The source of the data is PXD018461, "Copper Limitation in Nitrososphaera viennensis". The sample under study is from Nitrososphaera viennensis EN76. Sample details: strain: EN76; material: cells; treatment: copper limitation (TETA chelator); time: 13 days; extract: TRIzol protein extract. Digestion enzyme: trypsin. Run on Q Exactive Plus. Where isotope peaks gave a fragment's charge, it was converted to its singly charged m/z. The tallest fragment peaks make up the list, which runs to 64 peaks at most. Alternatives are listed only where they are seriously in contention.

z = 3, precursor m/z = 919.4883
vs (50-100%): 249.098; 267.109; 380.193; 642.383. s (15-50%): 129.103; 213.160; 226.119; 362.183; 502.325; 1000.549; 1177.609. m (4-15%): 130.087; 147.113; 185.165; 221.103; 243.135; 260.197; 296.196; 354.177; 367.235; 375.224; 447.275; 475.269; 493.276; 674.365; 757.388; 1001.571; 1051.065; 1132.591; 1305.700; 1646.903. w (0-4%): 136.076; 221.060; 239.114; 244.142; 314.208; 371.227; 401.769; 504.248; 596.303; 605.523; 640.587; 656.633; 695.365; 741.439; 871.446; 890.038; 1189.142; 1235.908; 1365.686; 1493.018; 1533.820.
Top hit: EHLIYTPQQLEVKPKYDGDIEIK
Match probability: 99%
PTMs: none
Formula: C126H198N30O39
Error: -0.1 ppm
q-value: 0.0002
Precursor neutral mass: 2755.443 Da
Peak annotations: y(1)-H2O = 129.103 | y(1)-NH3 = 130.087 | Imm-Y = 136.076 | y(1) = 147.113 | int. PQ = 226.119 | a(2) = 239.114 | int. LE = 243.135 | b(2)-H2O = 249.098 | y(2) = 260.197 | b(2) = 267.109 | int. PQQ = 354.177 | b(3)-H2O = 362.183 | y(3)-H2O = 371.227 | b(3) = 380.193 | b(4)-H2O = 475.269 | b(4) = 493.276 | y(4) = 502.325 | int. PKYD = 504.248 | int. PQQLE = 596.303 | y(6) = 674.365 | b(6) = 757.388 | y(17)++ = 1000.549 | y(18)++ = 1051.065 | y(19)++ = 1132.591 | y(10) = 1177.609 | y(20)++ = 1189.142 | y(11) = 1305.700 | y(13) = 1533.820 | y(14) = 1646.903